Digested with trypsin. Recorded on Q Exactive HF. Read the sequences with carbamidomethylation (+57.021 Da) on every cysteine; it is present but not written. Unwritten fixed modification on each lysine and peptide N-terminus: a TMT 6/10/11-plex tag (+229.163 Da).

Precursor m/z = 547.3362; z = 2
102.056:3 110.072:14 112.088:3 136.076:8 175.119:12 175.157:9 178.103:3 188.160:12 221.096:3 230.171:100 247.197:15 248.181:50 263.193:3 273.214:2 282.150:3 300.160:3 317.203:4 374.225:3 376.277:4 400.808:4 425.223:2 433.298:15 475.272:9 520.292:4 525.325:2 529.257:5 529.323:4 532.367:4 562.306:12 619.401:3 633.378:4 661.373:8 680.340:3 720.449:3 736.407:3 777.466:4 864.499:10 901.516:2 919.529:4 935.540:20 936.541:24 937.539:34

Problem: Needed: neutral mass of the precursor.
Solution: 1092.658 Da = 2 × (m/z − 1.00728).

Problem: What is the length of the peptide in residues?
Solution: It has 7 residues.

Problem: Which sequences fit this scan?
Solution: SGTSVGK
Match probability: 0.99
Next best: none

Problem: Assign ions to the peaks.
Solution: y1 (376.277); y2 (433.298); y3 (532.367); y4 (619.401); y5 (720.449); y6 (777.466); b1 (317.203); b2 (374.225); b3 (475.272); b4 (562.306); b5 (661.373); a5 (633.378); intact tag (230.171)

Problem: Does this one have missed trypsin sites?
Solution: No missed sites.

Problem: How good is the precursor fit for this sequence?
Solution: Error +3.1 ppm vs. calculated m/z 547.3345.